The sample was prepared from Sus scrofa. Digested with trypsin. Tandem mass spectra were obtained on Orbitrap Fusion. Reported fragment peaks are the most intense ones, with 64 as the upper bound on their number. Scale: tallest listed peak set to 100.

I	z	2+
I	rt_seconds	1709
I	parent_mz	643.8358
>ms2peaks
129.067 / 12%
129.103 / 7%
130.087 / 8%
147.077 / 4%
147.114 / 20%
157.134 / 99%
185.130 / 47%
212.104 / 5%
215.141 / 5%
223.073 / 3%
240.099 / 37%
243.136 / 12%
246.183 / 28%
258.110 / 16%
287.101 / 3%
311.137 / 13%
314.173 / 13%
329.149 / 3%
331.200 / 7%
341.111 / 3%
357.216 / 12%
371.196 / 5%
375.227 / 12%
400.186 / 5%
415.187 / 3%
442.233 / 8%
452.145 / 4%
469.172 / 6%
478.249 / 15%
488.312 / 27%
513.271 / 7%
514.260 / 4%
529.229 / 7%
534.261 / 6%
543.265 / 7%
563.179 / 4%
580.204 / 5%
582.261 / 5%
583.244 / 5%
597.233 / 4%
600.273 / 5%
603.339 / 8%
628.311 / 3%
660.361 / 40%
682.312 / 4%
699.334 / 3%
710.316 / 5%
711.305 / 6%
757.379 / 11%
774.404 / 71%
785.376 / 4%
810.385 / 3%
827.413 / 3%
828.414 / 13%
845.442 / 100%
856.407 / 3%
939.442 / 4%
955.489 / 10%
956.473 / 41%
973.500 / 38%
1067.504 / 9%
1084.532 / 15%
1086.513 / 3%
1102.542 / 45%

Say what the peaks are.
147.114 [y1], 246.183 [y2], 375.227 [y3], 488.312 [y4], 603.339 [y5], 660.361 [y6], 774.404 [y7], 845.442 [y8], 973.500 [y9], 1102.542 [y10], 185.130 [b2], 314.173 [b3], 442.233 [b4], 513.271 [b5], 129.103 [y1-H2O], 130.087 [y1-NH3], 357.216 [y3-H2O], 757.379 [y7-NH3], 828.414 [y8-NH3], 955.489 [y9-H2O], 956.473 [y9-NH3], 478.249 [y9-H2O²⁺], 1084.532 [y10-H2O], 543.265 [y10-NH3²⁺], 157.134 [a2], 215.141 [int(LE-CO)], 240.099 [int(EQ-H2O)], 243.136 [int(LE)], 258.110 [int(EQ)], 287.101 [int(NGD)], 311.137 [int(EQA-H2O)], 329.149 [int(EQA)], 371.196 [int(LEQ)], 400.186 [int(NGDL)], 415.187 [int(GDLE)]

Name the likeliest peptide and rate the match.
ALEQANGDLEVK
Assignment confidence: confident

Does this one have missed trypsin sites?
The peptide contains none.